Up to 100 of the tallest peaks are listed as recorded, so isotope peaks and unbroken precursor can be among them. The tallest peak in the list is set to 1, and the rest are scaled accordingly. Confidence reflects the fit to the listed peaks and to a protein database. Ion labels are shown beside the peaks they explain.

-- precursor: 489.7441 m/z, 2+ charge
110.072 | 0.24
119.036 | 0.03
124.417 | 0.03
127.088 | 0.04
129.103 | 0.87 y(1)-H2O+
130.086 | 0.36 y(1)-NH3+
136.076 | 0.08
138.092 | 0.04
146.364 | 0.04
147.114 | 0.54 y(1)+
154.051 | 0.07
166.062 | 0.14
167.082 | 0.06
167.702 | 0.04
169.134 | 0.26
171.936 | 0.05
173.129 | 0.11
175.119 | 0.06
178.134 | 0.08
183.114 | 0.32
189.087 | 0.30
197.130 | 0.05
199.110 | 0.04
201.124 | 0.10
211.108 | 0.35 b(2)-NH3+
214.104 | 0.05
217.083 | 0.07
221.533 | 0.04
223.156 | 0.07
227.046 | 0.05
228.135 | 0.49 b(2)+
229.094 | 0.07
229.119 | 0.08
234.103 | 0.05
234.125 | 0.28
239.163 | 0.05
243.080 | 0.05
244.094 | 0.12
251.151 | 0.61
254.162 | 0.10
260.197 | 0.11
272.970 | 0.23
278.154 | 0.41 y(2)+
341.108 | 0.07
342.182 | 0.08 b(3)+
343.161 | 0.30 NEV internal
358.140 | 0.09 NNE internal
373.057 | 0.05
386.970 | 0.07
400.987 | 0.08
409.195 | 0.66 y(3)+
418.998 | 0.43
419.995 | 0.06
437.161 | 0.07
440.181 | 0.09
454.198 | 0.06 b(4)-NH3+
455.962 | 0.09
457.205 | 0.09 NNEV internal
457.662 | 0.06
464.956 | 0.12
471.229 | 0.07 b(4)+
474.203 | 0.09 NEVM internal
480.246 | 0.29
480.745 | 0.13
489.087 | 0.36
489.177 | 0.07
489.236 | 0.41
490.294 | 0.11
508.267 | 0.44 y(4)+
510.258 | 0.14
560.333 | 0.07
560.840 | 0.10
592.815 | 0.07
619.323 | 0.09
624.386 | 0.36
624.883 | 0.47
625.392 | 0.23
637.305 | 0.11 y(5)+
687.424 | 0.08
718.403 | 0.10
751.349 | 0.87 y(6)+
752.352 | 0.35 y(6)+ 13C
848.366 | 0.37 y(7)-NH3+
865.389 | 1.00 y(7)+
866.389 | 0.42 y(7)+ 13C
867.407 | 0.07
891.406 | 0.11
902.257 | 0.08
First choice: LNNEVMMK
Probability: 99%
Competing matches: none
PTMs: none | Molecular formula: C40H71N11O13S2 | Error: +6.4 ppm | Share of listed intensity explained: 48% | Bonds covered: 7 of 7 | From protein: Rab11 family-interacting protein 1 (RAB11FIP1, Q6WKZ4) | Position in protein: 1204-1211 | Protein's organism: Homo sapiens | Precursor neutral mass: 977.474 Da | Residues the ladder does not order: none

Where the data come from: The biological material was derived from Homo sapiens. The technique used to fragment the peptides was HCD.